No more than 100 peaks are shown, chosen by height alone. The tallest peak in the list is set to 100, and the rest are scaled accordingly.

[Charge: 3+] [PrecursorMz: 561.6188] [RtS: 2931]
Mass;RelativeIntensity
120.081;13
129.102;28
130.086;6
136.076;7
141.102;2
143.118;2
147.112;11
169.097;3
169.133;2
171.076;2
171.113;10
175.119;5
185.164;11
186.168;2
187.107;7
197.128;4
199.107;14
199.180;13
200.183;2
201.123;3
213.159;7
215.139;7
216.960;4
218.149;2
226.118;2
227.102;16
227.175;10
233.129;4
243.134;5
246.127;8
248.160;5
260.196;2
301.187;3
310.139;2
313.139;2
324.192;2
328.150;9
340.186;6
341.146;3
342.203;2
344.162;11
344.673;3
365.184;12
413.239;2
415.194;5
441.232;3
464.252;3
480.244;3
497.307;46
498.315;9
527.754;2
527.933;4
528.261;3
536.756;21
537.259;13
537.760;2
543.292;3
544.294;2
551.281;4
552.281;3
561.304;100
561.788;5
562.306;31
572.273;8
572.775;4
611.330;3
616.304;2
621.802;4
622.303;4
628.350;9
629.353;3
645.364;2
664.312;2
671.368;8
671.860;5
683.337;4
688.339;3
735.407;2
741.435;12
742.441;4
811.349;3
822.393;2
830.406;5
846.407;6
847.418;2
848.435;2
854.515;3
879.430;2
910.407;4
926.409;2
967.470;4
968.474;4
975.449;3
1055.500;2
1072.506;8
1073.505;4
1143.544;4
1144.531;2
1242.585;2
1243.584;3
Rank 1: TPEIVAPESAHAAFDK, high
Monoisotopic mass: 1681.8312 Da
Share of listed intensity explained: 32%
Protein: Sphingosine-1-phosphate lyase 1 (Sgpl1, Q8R0X7)
Order not fixed by the main ion series: S9-A10, A13-D15
Explained peaks: 120.081 F immonium, 129.102 y1-H2O, 130.086 y1-NH3, 147.112 y1, 171.113 a2, 199.107 b2, 310.139 b3-H2O, 324.192 internal EIV-H2O, 328.150 b3, 340.186 internal PEI, 342.203 internal EIV, 344.673 y6 2+, 413.239 a4, 415.194 y8-NH3 2+, 441.232 b4, 480.244 y4, 527.754 y10-H2O 2+, 527.933 y15 3+, 536.756 y10 2+, 537.259 y10 2+ iso1, 537.760 y10 2+ iso2, 551.281 y5, 552.281 y5 iso1, 572.273 y11 2+, 572.775 y11 2+ iso1, 621.802 y12 2+, 622.303 y12 2+ iso1, 688.339 y6, 846.407 y8, 847.418 y8 iso1, 975.449 y9, 1072.506 y10, 1073.505 y10 iso1, 1143.544 y11

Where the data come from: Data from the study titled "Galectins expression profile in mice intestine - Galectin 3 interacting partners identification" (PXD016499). Species sampled: Mus musculus. Sample details: strain: C57BL/6; material: jejunum enterocytes. The digesting enzyme was trypsin. The peptide ions were fragmented by HCD.